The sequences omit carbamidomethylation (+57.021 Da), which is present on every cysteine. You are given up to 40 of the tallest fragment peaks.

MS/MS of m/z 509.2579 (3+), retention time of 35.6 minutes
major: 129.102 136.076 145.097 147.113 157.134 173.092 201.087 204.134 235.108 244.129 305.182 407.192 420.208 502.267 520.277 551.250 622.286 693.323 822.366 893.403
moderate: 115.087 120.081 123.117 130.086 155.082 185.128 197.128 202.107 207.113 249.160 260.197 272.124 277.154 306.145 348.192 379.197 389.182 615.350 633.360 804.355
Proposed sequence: TAAYLLAEAAMDTGK, 99%
Modifications: none; Chemical formula: C66H108N16O23S; Mass error: +1.6 ppm; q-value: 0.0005; Protein's organism: Coprothermobacter proteolyticus
Fragment ions: [(129.102, "y1-H2O"), (130.086, "y1-NH3"), (136.076, "imm. Y"), (145.097, "a2"), (147.113, "y1"), (155.082, "b2-H2O"), (157.134, "int. LA-CO"), (173.092, "b2"), (185.128, "int. LA"), (201.087, "int. AE"), (204.134, "y2"), (207.113, "int. AY-CO"), (235.108, "int. AY"), (244.129, "b3"), (249.160, "int. YL-CO"), (272.124, "int. AEA"), (277.154, "int. YL"), (305.182, "y3"), (306.145, "int. AAY"), (348.192, "int. AYL"), (379.197, "a4"), (389.182, "b4-H2O"), (407.192, "b4"), (420.208, "y4"), (502.267, "b5-H2O"), (520.277, "b5"), (551.250, "y5"), (615.350, "b6-H2O"), (622.286, "y6"), (633.360, "b6"), (693.323, "y7"), (804.355, "y8-H2O"), (822.366, "y8"), (893.403, "y9")]

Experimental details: Sample conditions: organism: SEM1b microbial consortium (Ruminiclostridium thermocellum, Coprothermobacter proteolyticus, Methanothermobacter thermautotrophicus and others); material: cells from culture; medium: spruce cellulose medium; time: 13 h. Protease: trypsin. Peptides were fragmented with HCD and the spectra were recorded on Q Exactive.